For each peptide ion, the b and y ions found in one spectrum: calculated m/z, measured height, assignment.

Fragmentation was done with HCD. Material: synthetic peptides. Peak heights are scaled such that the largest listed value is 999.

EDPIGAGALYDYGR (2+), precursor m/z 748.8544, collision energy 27
175.1190   20 = y1+
232.1404   40 = y2+
245.0768   100 = b2+
342.1296   170 = b3+
395.2037   160 = y3+
455.2137   60 = b4+
510.2307   90 = y4+
512.2351   80 = b5+
578.2933   20 = y11++
583.2722   190 = b6+
626.8196   999 = y12++
640.2937   40 = b7+
673.2940   190 = y5+
684.3331   20 = y13++
711.3308   50 = b8+
786.3781   190 = y6+
824.4149   30 = b9+
857.4152   120 = y7+
914.4366   599 = y8+
985.4738   210 = y9+
1042.4952   869 = y10+
1155.5793   80 = y11+
1252.6321   50 = y12+

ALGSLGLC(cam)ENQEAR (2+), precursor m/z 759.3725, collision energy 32
175.1190   100 = y1+
185.1284   310 = b2+
242.1499   140 = b3+
246.1561   170 = y2+
329.1819   220 = b4+
375.1987   80 = y3+
442.2660   30 = b5+
453.6903   60 = y7++
499.2875   40 = b6+
503.2572   70 = y4+
510.2324   30 = y8++
538.7431   10 = y9++
595.2852   60 = y10++
612.3715   10 = b7+
617.3002   190 = y5+
667.3119   10 = y12++
746.3428   220 = y6+
906.3734   659 = y7+
1019.4575   230 = y8+
1076.4789   999 = y9+
1189.5630   190 = y10+
1276.5950   40 = y11+
1333.6165   210 = y12+

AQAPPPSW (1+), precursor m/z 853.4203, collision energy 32
200.1030   40 = b2+
205.0972   10 = y1+
271.1401   30 = b3+
292.1292   50 = y2+
368.1928   10 = b4+
389.1819   180 = y3+
465.2456   20 = b5+
486.2347   899 = y4+
583.2875   999 = y5+
654.3246   60 = y6+